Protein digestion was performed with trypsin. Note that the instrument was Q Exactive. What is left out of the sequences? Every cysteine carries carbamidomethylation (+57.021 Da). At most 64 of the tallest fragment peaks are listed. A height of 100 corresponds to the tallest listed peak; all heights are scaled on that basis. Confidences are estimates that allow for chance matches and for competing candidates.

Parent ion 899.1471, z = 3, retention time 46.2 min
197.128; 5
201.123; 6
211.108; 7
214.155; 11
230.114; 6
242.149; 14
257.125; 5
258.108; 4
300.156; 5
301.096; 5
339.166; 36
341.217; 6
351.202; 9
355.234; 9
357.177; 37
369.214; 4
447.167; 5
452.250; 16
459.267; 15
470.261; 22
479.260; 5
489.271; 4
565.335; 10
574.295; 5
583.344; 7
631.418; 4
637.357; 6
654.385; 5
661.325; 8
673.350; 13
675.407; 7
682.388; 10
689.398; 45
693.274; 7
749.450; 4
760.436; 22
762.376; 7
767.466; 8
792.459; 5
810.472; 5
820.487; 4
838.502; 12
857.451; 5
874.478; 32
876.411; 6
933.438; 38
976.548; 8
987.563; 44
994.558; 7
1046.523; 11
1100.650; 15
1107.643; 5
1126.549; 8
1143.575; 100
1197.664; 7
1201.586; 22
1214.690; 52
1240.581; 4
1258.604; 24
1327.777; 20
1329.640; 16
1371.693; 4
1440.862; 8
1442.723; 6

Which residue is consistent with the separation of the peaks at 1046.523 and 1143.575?
The observed gap, 97.052, agrees with the residue mass of proline (P), 97.053.

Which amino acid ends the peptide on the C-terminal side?
R (arginine).

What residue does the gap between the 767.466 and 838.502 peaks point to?
A residue mass of 71.037, that of alanine (A), matches the observed gap of 71.036.

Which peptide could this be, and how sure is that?
1. QILLEGLASSLQLADPLGNTSDLGNR [99%]

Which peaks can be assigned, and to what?
214.16: a2
242.15: b2
300.16: int(LEG)
355.23: b3
459.27: y4
574.30: y5
637.36: b6-NH3
654.39: b6
661.33: y6
749.45: b7-H2O
762.38: y7
767.47: b7
820.49: b8-H2O
838.50: b8
876.41: y8
933.44: y9
994.56: b10-H2O
1046.52: y10
1107.64: b11-H2O
1126.55: y11-NH3
1143.58: y11
1240.58: y12-H2O
1258.60: y12
1329.64: y13
1442.72: y14
Likely co-fragmented peptide: EVQLINIINAPLQGFK (2+), giving y3 351.20, b3 357.18, b4 470.26, y4 479.26, b5 583.34, y6 689.40, y7 760.44, b7 810.47, y8 874.48, y9 987.56, y10 1100.65, y11 1214.69, y12 1327.78, y13 1440.86